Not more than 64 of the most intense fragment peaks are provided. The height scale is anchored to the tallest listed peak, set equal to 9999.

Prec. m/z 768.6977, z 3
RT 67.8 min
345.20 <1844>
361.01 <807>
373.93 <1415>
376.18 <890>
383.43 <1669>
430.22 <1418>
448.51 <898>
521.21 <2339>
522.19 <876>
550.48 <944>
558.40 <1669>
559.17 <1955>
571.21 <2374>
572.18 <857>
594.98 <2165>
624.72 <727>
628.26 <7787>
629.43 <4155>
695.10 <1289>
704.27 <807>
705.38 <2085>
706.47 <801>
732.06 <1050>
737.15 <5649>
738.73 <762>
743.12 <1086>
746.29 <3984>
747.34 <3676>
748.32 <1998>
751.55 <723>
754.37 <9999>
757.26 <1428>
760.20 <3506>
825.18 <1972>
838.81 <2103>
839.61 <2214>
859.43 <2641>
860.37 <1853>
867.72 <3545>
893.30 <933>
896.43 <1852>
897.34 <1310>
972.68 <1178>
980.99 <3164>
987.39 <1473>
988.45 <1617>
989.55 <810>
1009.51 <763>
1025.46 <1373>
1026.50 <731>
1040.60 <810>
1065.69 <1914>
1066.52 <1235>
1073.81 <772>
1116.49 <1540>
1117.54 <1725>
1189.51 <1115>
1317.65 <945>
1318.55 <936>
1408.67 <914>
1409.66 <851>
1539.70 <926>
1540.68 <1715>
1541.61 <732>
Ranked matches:
1. [+229.1629]-MC[+57.0215]PQLQQ[+0.9840]YEMHGPEGLR (moderate, 70%)
2. [+229.1629]-MC[+57.0215]PQLQ[+0.9840]QYEMHGPEGLR (very weak, 20%)
The site of the modification is ambiguous.
Taxon: Homo sapiens
Fragment assignments (first sequence): 345.20 [y3] | 383.43 [y7 2+] | 521.21 [b2] | 522.19 [b2 iso1] | 571.21 [y5] | 572.18 [y5 iso1] | 594.98 [y10 2+] | 628.26 [y6] | 629.43 [y6 iso1] | 746.29 [b4] | 838.81 [b11 2+] | 859.43 [b5] | 860.37 [b5 iso1] | 867.72 [b12 2+] | 896.43 [y8] | 897.34 [y8 iso1] | 972.68 [y16 2+] | 987.39 [b6] | 1025.46 [y9] | 1026.50 [y9 iso1] | 1065.69 [b16 2+] | 1116.49 [b7] | 1317.65 [y11] | 1318.55 [y11 iso1] | 1408.67 [b9] | 1409.66 [b9 iso1] | 1539.70 [b10] | 1540.68 [y13-H2O] | 1541.61 [y13-H2O iso1]

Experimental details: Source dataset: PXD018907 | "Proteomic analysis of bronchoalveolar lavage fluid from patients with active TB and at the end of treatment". The sample comes from Homo sapiens. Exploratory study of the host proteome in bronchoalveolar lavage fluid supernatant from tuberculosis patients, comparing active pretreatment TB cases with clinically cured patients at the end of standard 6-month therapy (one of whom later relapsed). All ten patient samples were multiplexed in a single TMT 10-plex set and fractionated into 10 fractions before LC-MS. The sample: material: bronchoalveolar lavage fluid supernatant; mixed groups: active TB pretreatment and end of treatment in one TMT set; extract: albumin and IgG depleted, C18 StageTip fractionated peptides; fraction: fraction 3. The enzyme used for digestion was trypsin. Acquisition: CID on Orbitrap Fusion Lumos. Fragments were measured at unit resolution, so match them within 0.5 m/z.